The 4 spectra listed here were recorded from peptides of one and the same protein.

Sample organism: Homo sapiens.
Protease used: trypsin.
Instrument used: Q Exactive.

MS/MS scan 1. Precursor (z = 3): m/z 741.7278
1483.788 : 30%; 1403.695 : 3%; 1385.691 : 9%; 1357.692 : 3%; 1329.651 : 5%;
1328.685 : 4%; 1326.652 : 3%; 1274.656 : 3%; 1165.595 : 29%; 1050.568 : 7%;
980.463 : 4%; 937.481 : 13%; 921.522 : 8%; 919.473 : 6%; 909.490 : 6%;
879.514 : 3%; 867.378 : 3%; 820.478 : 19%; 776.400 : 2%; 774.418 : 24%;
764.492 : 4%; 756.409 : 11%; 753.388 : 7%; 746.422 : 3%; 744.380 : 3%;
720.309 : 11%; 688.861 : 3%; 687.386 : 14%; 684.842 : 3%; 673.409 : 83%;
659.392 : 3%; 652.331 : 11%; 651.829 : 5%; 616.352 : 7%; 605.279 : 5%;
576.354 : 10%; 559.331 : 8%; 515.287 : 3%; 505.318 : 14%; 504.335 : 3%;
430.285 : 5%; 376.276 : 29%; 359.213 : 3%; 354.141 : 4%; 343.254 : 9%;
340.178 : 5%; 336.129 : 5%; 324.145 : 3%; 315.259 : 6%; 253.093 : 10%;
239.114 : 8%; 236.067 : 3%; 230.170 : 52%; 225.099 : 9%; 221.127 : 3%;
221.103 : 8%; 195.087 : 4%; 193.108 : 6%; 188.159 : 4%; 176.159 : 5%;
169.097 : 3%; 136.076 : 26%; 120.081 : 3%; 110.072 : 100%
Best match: [TMT6plex]-LSEGASYLDHTFPAEK[TMT6plex] (prob. 99%)
Fragment assignments: imm. H = 110.072, imm. F = 120.081, imm. Y = 136.076, int PA = 169.097, int HT-H2O = 221.103, int DH-CO = 225.099, tag ion = 230.170, int HT = 239.114, int DH = 253.093, a1 = 315.259, int DHT-H2O = 336.129, b1 = 343.254, int DHT = 354.141, y1 = 376.276, b2 = 430.285, y2 = 505.318, b3 = 559.331, y3 = 576.354, b4 = 616.352, b10^2 = 651.829, a5 = 659.392, y4 = 673.409, b5 = 687.386, a6 = 746.422, b6-H2O = 756.409, b6 = 774.418, y5 = 820.478, a7 = 909.490, b7-H2O = 919.473, y6 = 921.522, b7 = 937.481, b8 = 1050.568, b9 = 1165.595, b11-H2O = 1385.691, b11 = 1403.695

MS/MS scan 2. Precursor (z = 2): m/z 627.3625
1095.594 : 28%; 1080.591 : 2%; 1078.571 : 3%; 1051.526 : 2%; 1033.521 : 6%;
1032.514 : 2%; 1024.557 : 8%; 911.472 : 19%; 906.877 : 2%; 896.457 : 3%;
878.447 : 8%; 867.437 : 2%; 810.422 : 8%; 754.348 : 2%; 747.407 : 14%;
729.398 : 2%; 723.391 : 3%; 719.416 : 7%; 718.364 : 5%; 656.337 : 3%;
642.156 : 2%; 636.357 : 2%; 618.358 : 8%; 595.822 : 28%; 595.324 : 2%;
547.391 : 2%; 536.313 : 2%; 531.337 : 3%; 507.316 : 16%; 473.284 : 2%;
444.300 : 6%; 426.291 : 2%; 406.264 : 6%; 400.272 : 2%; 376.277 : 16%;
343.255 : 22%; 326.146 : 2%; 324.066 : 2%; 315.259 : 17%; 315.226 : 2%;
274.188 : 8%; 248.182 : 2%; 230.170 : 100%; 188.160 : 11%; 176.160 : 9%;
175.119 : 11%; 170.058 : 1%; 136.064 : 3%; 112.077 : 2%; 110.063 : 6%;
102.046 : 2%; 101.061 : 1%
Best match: [TMT6plex]-LTSSEMK[TMT6plex] (prob. 99%)
Fragment assignments: tag ion = 230.170, a1 = 315.259, b1 = 343.255, y1 = 376.277, b2-H2O = 426.291, b2 = 444.300, y2 = 507.316, b3 = 531.337, b4 = 618.358, y3 = 636.357, a5 = 719.416, y4 = 723.391, b5-H2O = 729.398, b5 = 747.407, y5 = 810.422, b6 = 878.447, y6 = 911.472

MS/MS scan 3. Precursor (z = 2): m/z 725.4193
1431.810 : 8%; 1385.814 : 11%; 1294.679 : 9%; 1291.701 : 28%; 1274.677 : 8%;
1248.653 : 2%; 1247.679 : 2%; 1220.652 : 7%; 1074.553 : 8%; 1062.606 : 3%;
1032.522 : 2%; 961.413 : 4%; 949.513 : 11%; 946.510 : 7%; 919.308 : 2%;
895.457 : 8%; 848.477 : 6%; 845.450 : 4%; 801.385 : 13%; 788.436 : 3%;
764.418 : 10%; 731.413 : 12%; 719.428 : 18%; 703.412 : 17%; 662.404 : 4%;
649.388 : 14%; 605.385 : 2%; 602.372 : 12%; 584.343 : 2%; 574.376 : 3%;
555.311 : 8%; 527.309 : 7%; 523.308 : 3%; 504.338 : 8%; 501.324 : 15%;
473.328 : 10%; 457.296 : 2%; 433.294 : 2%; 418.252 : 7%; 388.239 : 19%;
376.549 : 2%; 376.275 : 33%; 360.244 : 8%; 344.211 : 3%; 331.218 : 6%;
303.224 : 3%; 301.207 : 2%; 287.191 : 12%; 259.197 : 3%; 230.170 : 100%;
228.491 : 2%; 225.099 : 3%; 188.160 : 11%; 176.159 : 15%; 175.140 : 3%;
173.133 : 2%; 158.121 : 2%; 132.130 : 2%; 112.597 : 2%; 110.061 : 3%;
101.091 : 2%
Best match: [TMT6plex]-GTLTEGGTQK[TMT6plex] (prob. 99%)
Fragment assignments: tag ion = 230.170, a1 = 259.197, b1 = 287.191, a2 = 360.244, y1 = 376.275, b2 = 388.239, a3 = 473.328, b3 = 501.324, y2 = 504.338, a4 = 574.376, b4 = 602.372, y3 = 605.385, y4 = 662.404, y5 = 719.428, b5 = 731.413, b6 = 788.436, b7 = 845.450, y6 = 848.477, b8 = 946.510, y7 = 949.513, y8 = 1062.606, b9 = 1074.553

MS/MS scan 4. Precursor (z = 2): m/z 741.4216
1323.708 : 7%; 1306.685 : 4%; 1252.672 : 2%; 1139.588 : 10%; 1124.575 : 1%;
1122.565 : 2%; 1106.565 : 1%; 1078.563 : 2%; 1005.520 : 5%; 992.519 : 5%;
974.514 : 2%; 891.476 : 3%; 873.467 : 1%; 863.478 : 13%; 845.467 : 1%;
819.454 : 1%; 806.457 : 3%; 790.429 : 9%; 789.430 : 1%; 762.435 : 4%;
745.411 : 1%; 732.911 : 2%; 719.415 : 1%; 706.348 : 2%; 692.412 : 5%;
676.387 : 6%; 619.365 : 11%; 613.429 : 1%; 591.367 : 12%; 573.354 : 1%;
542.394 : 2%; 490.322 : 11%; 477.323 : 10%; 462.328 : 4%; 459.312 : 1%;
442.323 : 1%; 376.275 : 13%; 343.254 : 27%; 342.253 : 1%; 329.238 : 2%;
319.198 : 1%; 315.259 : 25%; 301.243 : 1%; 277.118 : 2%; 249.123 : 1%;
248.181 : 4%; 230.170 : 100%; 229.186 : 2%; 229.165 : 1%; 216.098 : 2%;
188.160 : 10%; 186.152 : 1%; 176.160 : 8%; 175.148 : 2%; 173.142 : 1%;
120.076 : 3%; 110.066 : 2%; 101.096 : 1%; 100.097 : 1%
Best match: [TMT6plex]-IFEGNTNTK[TMT6plex] (prob. 99%)
Fragment assignments: int NT = 216.098, tag ion = 230.170, int FE-CO = 249.123, int FE = 277.118, a1 = 315.259, b1 = 343.254, y1 = 376.275, y2-H2O = 459.312, a2 = 462.328, y2 = 477.323, b2 = 490.322, y3-H2O = 573.354, y3 = 591.367, b3 = 619.365, b4 = 676.387, y4 = 692.412, p-NH3^2 = 732.911, a5 = 762.435, y5-NH3 = 789.430, b5 = 790.429, y5 = 806.457, y6-H2O = 845.467, y6 = 863.478, b6-H2O = 873.467, b6 = 891.476, y7-H2O = 974.514, y7 = 992.519, b7 = 1005.520, b8 = 1106.565, y8-NH3 = 1122.565, y8 = 1139.588

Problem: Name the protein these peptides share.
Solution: Coagulation factor V (F5, P12259).